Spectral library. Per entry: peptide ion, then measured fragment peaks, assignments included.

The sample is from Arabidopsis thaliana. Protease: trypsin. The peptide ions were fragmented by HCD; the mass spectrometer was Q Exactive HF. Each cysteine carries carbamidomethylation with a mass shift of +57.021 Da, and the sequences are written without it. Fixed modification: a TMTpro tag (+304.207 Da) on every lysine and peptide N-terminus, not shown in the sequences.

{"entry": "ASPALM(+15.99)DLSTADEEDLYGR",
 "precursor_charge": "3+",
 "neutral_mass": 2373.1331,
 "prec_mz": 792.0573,
 "peak_list": {"112.0873": [4, "imm. R-NH3"], "136.0757": [12, "imm. Y"], "158.0918": [5, "y(1)-NH3"], "175.1190": [19, "y(1)"], "180.1019": 6, "183.1493": 5, "185.1073": 5, "199.0714": 7, "201.1234": [6, "internal LS"], "213.1022": 4, "215.1132": [4, "y(2)-NH3"], "217.0641": 5, "230.1703": 7, "232.1405": [17, "y(2)"], "245.0770": [5, "internal DE"], "261.1267": [6, "internal LM(+15.99)"], "263.0696": [31, "internal M(+15.99)D"], "276.1665": 23, "280.6716": 6, "284.1754": 11, "305.2140": [6, "cleaved tag"], "312.1545": 5, "312.1707": 6, "316.1900": 4, "372.7321": 8, "376.1534": [27, "internal LM(+15.99)D"], "376.2511": [18, "b(1)"], "395.2035": [11, "y(3)"], "404.2823": 7, "441.1968": 4, "445.2725": [7, "b(2)-H2O"], "446.2493": 7, "451.3194": 20, "463.2832": [41, "b(2)"], "471.7641": 9, "495.7624": 4, "503.7628": 4, "508.2878": [30, "y(4)"], "519.3096": 17, "544.2433": [9, "internal PALM(+15.99)D"], "580.3620": 5, "603.3779": [13, "a(4)"], "621.4248": 6, "623.3143": [11, "y(5)"], "630.3713": 5, "631.3723": [100, "b(4)"], "633.3897": 5, "716.4615": [8, "a(5)"], "718.4473": 4, "744.4567": [50, "b(5)"], "746.4357": 28, "752.3558": [9, "y(6)"], "817.5098": 4, "845.5041": 9, "863.3886": [4, "y(7)-H2O"], "881.3992": [19, "y(7)"], "891.4922": [4, "b(6)"], "942.5206": [6, "b(7)-CH4SO"], "996.4256": [18, "y(8)"], "1006.5181": [11, "b(7)"], "1067.4618": [14, "y(9)"], "1168.5104": [13, "y(10)"], "1219.5206": 7, "1255.5707": 23}}
Match confidence: 90%

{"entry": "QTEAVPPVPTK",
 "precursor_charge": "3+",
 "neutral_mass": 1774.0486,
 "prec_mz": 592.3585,
 "peak_list": {"102.0555": [11, "imm. E"], "110.0718": 20, "112.0875": 4, "116.0710": 7, "120.0813": 4, "136.0759": 13, "158.0926": 6, "167.1181": [6, "internal PP-CO"], "169.1338": [22, "internal VP-CO"], "171.1130": [5, "internal AV"], "175.1193": 12, "195.1132": [24, "internal PP"], "197.1287": [11, "internal VP"], "199.1083": [5, "internal PT"], "200.1397": 7, "228.1349": 4, "230.1706": 23, "232.1774": 6, "266.1867": 7, "294.1812": [32, "internal VPP"], "303.1771": 10, "305.2145": [21, "cleaved tag"], "323.1802": 5, "325.2143": [26, "y(3)++"], "376.2516": 8, "388.2880": 10, "404.2832": 5, "405.2803": [6, "a(1)"], "433.2732": [24, "b(1)"], "451.3203": [50, "y(1)"], "471.8012": [32, "y(6)++"], "508.3422": 8, "516.3106": [4, "b(2)-H2O"], "527.7401": 4, "534.3198": [11, "b(2)"], "538.3552": 4, "552.3687": [29, "y(2)"], "562.3533": 8, "588.4061": 5, "631.4123": [3, "y(3)-H2O"], "635.3686": [8, "a(3)"], "638.3522": 19, "645.3508": [4, "b(3)-H2O"], "648.4187": 4, "649.4208": [100, "y(3)"], "663.3637": [53, "b(3)"], "671.4038": 6, "706.4084": [13, "a(4)"], "733.3984": 4, "734.4007": [96, "b(4)"], "748.4887": [7, "y(4)"], "780.4068": 4, "787.4758": 7, "805.4756": [10, "a(5)"], "833.4690": [38, "b(5)"], "845.5422": [8, "y(5)"], "942.5922": [5, "y(6)"], "988.4122": 5, "1011.5368": 3, "1023.5491": 8, "1024.5499": 12, "1026.5575": 17, "1027.5612": 25, "1028.5634": 32}}
Match confidence: 99%

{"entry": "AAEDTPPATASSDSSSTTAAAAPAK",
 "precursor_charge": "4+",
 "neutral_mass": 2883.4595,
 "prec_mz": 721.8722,
 "peak_list": {"116.0708": 2, "141.1024": [6, "internal PA-CO"], "143.0815": [3, "internal AA"], "167.0819": 2, "169.0973": [6, "internal PA"], "171.0765": 2, "173.0925": [4, "internal AT"], "175.1190": 2, "185.0927": 3, "195.1129": [2, "internal PP"], "199.0718": 2, "230.1706": 7, "252.1346": [2, "internal PAT-H2O"], "266.1503": [8, "internal PPA"], "270.1450": [2, "internal PAT"], "288.2025": 2, "305.2143": [5, "cleaved tag"], "310.2084": [19, "y(3)++"], "323.1718": 2, "349.1876": 13, "367.1979": [6, "internal TPPA"], "373.7039": 2, "376.2515": [10, "b(1)"], "387.7018": 6, "388.2882": 2, "396.7063": 3, "422.2303": 4, "428.2138": [5, "internal PATAS"], "436.2277": 5, "438.2341": [2, "internal PPATA"], "445.2326": 3, "447.2890": [10, "b(2)"], "451.3200": [29, "y(1)"], "485.7097": 2, "522.3576": [17, "y(2)"], "525.2675": [8, "internal PPATAS"], "568.7462": 4, "576.3313": [11, "b(3)"], "577.7518": 12, "579.7997": 2, "586.7578": 6, "592.3235": 3, "606.3159": 3, "613.2693": 2, "618.4075": 6, "619.4099": [100, "y(3)"], "622.2762": 5, "690.3627": 2, "690.4465": [16, "y(4)"], "691.3583": [41, "b(4)"], "727.3264": 3, "748.3866": 10, "761.4839": [9, "y(5)"], "763.3854": 4, "764.4114": [7, "a(5)"], "772.3950": 2, "774.3951": [23, "b(5)-H2O"], "791.4028": 5, "792.4059": [71, "b(5)"], "832.5210": [5, "y(6)"], "883.3799": 3, "903.5596": [3, "y(7)"], "970.4079": 2, "1057.5679": 3}}
Match confidence: 99%